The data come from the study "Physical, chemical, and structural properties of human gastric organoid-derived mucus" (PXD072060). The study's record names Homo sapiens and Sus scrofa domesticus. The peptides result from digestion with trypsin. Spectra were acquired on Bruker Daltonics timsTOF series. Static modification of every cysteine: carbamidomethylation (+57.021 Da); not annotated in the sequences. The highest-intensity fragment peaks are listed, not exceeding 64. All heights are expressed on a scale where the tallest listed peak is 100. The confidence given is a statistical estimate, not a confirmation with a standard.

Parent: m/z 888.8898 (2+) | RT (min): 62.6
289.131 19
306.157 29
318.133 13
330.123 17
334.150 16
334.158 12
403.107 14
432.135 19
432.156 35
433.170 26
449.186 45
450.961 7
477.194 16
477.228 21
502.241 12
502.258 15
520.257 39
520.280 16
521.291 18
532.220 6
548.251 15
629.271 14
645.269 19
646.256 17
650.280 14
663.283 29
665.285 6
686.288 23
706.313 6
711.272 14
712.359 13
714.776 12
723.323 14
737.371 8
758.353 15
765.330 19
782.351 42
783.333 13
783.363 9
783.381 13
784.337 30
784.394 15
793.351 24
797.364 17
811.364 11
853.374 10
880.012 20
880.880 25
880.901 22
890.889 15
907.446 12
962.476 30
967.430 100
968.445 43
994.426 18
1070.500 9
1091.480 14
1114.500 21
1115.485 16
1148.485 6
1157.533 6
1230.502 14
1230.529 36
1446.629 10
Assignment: WFDVDFPSPGPHGGDF (prob. 0.99)
Formula: C85H105N19O24 | Precursor error: +4.0 ppm | Bond coverage: 9 of 15 | Measured neutral mass: 1775.765 Da | Peptide ends: one end was not made by the enzyme
Assigned peaks:
mz,ion
306.16,a2
334.16,b2
449.19,b3
520.26,a4
532.22,y5
548.25,b4
629.27,y6
645.27,b5-H2O
663.28,b5
686.29,y7
765.33,y8-H2O
783.33,y8
967.43,y10
994.43,b8
1091.48,b9
1114.50,y11
1148.49,b10